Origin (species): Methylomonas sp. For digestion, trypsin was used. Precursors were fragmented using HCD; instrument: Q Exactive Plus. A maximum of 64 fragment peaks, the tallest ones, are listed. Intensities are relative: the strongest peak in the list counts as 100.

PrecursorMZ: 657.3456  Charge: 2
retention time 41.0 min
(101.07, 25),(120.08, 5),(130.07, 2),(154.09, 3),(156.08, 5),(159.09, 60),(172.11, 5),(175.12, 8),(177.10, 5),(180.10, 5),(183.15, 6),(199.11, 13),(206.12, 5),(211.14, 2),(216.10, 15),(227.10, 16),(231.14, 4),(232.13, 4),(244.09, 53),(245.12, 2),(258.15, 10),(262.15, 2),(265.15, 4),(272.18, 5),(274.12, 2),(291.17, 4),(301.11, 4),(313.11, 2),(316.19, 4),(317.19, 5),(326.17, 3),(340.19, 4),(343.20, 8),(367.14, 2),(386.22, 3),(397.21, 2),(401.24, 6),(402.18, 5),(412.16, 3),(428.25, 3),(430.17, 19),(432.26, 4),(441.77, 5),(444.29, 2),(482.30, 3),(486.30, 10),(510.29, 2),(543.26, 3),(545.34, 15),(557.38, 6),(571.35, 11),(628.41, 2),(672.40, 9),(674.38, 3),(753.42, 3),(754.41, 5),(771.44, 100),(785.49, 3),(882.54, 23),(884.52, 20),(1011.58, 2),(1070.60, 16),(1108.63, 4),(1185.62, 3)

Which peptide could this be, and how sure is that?
(cam)-ADWLPELGLSR
Est. probability: 0.85

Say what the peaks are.
a1	101.07
W immonium	159.09
y1	175.12
int(LP-CO)	183.15
int(PE-CO)	199.11
int(LP)	211.14
a2	216.10
int(PE)	227.10
b2	244.09
y2-NH3	245.12
y2	262.15
int(LPE)	340.19
y7^2	386.22
int(PELG)	397.21
a3	402.18
b3-H2O	412.16
b3	430.17
y4	432.26
b4	543.26
y5	545.34
y6	674.38
y7-H2O	753.42
y7-NH3	754.41
y7	771.44
y8	884.52
y9	1070.60
y10	1185.62

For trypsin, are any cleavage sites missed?
Missed cleavages: none.

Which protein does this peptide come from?
Pyrophosphate--fructose 6-phosphate 1-phosphotransferase (pfp, A0AA91DG17, Methylomonas koyamae), residues 218 to 228.

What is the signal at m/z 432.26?
m/z 432.26 is assigned as y4, that is, the last 4 residues (GLSR), charge 1+.

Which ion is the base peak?
Ion: y7. m/z: 771.44. Corresponds to the last 7 residues (PELGLSR), charge 1+.